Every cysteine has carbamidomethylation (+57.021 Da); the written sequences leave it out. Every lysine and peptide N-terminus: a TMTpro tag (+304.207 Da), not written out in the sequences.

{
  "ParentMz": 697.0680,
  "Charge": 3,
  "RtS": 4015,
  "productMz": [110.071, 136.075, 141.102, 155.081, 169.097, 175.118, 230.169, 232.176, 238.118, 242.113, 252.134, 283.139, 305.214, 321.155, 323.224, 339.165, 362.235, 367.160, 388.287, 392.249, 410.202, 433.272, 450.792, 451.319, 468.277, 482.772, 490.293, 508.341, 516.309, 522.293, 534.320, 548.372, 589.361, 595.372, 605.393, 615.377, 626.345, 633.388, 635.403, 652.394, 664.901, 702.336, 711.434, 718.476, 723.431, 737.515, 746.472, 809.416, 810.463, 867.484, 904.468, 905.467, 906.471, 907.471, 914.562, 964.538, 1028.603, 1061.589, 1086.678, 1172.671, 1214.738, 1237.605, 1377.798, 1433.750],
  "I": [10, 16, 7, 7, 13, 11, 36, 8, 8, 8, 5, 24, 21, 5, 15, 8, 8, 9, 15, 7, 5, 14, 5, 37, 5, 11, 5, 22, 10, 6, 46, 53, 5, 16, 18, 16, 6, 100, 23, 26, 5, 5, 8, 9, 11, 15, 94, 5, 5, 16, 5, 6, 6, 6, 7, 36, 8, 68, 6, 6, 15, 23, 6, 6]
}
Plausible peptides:
1) GATVLPANPPGSAGSGK, secure, 99%
Mods: only the fixed ones
Precursor mass error: -0.1 ppm
Bond coverage: 15 of 16
From protein: Oxysterol-binding protein 1 (Osbp, Q3B7Z2)
Precursor neutral mass: 2088.182 Da
Annotated peaks:
int. PA-CO 141.102
int. PG 155.081
int. PA 169.097
int. PGS 242.113
int. PPG 252.134
int. PAN 283.139
whole tag 305.214
int. PPGS 339.165
b1 362.235
int. PPGSA 410.202
b2 433.272
y1 451.319
y8(2+) 482.772
y2 508.341
b3-H2O 516.309
y9-H2O(2+) 522.293
b3 534.320
y3 595.372
a4 605.393
b4-H2O 615.377
b4 633.388
y4 652.394
a5 718.476
y5 723.431
b5 746.472
y6 810.463
y7 867.484
b7 914.562
y8 964.538
b8 1028.603
y9 1061.589
Likely also present: KYVSQYYPK [z=3] - y2 548.372, y3 711.434, b4 1086.678, b5 1214.738, b6 1377.798

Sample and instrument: Organism(s): Mus musculus. Conditions of this sample: material: chondrocytes; extract: total protein (unenriched); fraction: 10. The protease used was trypsin. What were the spectra measured on? Orbitrap Fusion Lumos.